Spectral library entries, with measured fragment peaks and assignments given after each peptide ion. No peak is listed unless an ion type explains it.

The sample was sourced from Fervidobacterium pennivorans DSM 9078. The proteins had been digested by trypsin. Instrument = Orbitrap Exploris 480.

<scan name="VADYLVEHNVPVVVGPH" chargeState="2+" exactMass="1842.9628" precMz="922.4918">
<moz>156.077 235.120 253.130 258.144 286.141 310.151 409.221 421.209 449.206 463.220 508.290 562.290 704.410 917.521 927.466 1041.501 1054.592 1140.572 1183.623 1282.698 1336.696 1435.763 1534.837</moz>
<relInt>563 298 658 403 326 999 408 208 181 210 163 262 710 219 177 412 312 735 321 211 169 197 180</relInt>
<assignment>"y1" "y2-H2O" "y2" "a3" "b3" "y3" "y4" "a4" "b4" "ADYL internal" "y5" "b5" "y7" "y9" "b8" "b9" "y10" "b10" "y11" "y12" "b12" "b13" "b14"</assignment>
</scan>
ID confidence: very high

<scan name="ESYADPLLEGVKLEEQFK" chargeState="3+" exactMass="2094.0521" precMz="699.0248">
<moz>120.081 129.102 130.086 136.076 147.113 183.149 189.087 199.071 199.181 207.112 211.144 215.139 217.082 227.176 235.108 243.135 284.124 294.181 324.230 326.170 350.134 362.135 433.172 453.270 551.288 660.364 680.328 716.898 765.432 775.398 793.412 822.939 858.470 921.509 1077.588 1189.614 1206.642 1319.722</moz>
<relInt>252 218 47 999 94 179 67 84 65 41 199 46 79 43 57 63 34 76 47 67 63 172 36 46 51 123 57 37 476 38 95 138 78 115 152 33 129 127</relInt>
<assignment>"imm(F)" "y1-H2O" "y1-NH3" "imm(Y)" "y1" "PL-CO internal" "a2" "b2-H2O" "LL-CO internal" "YA-CO internal" "PL internal" "LE-CO internal" "b2" "LL internal" "YA internal" "LE internal" "ADP internal" "y2" "PLL internal" "DPL internal" "YAD internal" "b3-H2O" "b4-H2O" "PLLE internal" "y4" "y11(2+)" "y5" "y12(2+)" "y13(2+)" "y6-H2O" "y6" "y14(2+)" "y15(2+)" "y7" "y9" "y10-NH3" "y10" "y11"</assignment>
</scan>
ID confidence: very high

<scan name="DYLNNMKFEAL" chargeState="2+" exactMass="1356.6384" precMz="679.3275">
<moz>120.081 132.102 136.076 200.139 203.139 228.134 229.093 249.124 251.103 260.142 277.118 279.097 342.176 360.133 392.182 476.249 603.245 607.349 620.268 738.385 948.462 949.452 966.475 1026.472 1155.508</moz>
<relInt>374 367 428 102 188 122 98 50 999 50 76 401 62 82 48 52 43 85 42 46 41 42 75 47 47</relInt>
<assignment>"imm(F)" "y1" "imm(Y)" "LN-CO internal" "y2" "LN internal" "NN internal" "FE-CO internal" "a2" "MK internal" "FE internal" "b2" "LNN internal" "NNM internal" "b3" "KFEA internal" "b5-NH3" "y5" "b5" "y6" "y8-H2O" "y8-NH3" "y8" "b8" "b9"</assignment>
</scan>
ID confidence: very high

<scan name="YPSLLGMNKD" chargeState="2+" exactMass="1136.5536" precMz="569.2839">
<moz>136.075 157.097 167.081 171.113 173.129 185.092 201.123 233.128 243.145 261.124 262.139 280.165 298.175 330.145 348.154 376.182 411.259 433.247 443.230 461.241 479.239 487.751 507.223 547.217 564.243 660.303 677.327 790.410 860.421 877.442 974.497</moz>
<relInt>999 93 61 35 58 167 48 200 123 147 129 117 161 70 84 110 61 44 38 33 36 182 40 53 261 47 212 120 74 314 117</relInt>
<assignment>"imm(Y)" "PS-CO internal" "PS-H2O internal" "LG internal" "SL-CO internal" "PS internal" "SL internal" "a2" "NK internal" "b2" "y2" "PSL-H2O internal" "PSL internal" "b3-H2O" "b3" "y3" "PSLL internal" "a4" "b4-H2O" "b4" "y9-NH3(2+)" "y9(2+)" "y4" "y5-NH3" "y5" "y6-NH3" "y6" "y7" "y8-NH3" "y8" "y9"</assignment>
</scan>
ID confidence: very high